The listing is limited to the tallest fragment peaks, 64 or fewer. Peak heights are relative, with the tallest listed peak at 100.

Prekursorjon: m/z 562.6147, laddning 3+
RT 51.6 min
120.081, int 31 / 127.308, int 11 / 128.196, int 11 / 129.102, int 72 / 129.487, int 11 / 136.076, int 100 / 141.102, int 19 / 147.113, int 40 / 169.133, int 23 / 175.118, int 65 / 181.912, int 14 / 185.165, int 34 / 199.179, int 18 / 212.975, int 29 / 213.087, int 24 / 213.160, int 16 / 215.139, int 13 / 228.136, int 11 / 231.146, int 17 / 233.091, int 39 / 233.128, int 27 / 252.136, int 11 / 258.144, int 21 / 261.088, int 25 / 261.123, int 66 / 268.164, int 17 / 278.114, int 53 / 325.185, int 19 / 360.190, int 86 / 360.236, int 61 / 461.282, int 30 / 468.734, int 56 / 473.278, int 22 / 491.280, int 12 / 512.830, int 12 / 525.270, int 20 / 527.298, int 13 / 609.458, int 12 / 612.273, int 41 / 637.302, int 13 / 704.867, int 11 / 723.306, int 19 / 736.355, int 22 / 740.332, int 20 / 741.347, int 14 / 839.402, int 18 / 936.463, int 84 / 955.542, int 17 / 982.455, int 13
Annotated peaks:
175.118: y1 +R
360.236: y3 +GK
461.282: y4 +T
231.146: y4^2
612.273: y5 +C[+47.9847]
740.332: y6 +Q
839.402: y7 +V
936.463: y8 +P
468.734: y8^2
525.270: y9^2 +L
704.867: y12^2 +PYV
278.114: b2 +YN
637.302: b5 +PYV
723.306: y6-17
261.088: b2-17
185.165: internal VL-28
213.160: internal VL
228.136: internal VQ
233.128: internal PY-28
261.123: internal PY
325.185: internal PVQ
360.190: internal PYV
473.278: internal PYVL
136.076: immonium Y
Possible sequences:
* YNPYVLPVQC[+47.9847]TGKR | fairly high, 90%
Share of listed intensity explained: 64%
Backbone bonds with an ion: 9 of 13
Source protein: Sodium/potassium-transporting ATPase subunit beta (ATP1B1, G3MWR4)
Protein positions: 204-217
Organism: Bos taurus
Observed mass: 1684.822 Da

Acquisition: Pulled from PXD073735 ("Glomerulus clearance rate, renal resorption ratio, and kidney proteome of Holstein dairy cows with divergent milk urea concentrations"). Organism(s): Bos taurus. Recorded for this sample: strain: German Holstein; material: kidney cortex and medulla; medium: total mixed ration, 15% crude protein. Digestion of the proteins employed trypsin. The experiment used Q Exactive HF as its mass spectrometer.